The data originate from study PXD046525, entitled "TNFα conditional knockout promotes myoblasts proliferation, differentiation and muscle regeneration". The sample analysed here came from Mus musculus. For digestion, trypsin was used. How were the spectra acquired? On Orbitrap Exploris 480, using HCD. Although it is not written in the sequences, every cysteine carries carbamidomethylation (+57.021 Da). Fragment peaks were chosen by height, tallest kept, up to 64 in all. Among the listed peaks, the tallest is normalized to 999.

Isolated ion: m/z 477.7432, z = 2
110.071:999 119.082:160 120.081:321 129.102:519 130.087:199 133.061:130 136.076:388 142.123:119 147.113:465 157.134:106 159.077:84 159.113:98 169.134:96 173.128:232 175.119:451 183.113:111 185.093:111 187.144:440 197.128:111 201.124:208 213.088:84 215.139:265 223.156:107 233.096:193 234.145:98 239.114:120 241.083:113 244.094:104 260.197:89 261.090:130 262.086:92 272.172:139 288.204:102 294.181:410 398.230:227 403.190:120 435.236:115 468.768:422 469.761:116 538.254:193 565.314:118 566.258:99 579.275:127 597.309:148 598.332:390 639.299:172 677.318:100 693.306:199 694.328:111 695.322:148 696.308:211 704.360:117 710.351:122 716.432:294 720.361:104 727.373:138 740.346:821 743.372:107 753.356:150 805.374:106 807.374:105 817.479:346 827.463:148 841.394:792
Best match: ITTTEDFK [99%]
Mods: none; Monoisotopic mass: 953.4706 Da; Protein match: Histone-lysine N-methyltransferase SETD2 (Setd2, E9Q5F9); Location: 2472-2479; Measured neutral mass: 953.472 Da
Labelled peaks: 120.08 is immonium F, 129.10 is y(1)-H2O, 130.09 is y(1)-NH3, 147.11 is y(1), 187.14 is a(2), 197.13 is b(2)-H2O, 215.14 is b(2), 294.18 is y(2), 538.25 is y(4), 639.30 is y(5), 740.35 is y(6), 841.39 is y(7)